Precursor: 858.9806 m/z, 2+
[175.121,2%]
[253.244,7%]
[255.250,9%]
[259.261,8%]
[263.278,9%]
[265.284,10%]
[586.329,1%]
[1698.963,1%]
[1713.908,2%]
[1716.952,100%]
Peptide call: [TMTpro]-VESGGGLVQPGGSLR [toss-up, 60%]
Neutral mass: 1715.947 Da
Assigned peaks:
175.121	y1
586.329	y6
1716.952	precursor

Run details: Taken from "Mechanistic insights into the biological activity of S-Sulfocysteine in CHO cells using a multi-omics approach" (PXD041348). Sample source (organism): Cricetulus griseus. Experimental condition: run type: fraction series; strain: CHO-K1 GS; material: cells; extract: tryptic peptides, high pH reversed-phase fraction; fraction: fraction 3. Proteolytic enzyme: trypsin. The peptides were measured on timsTOF Pro.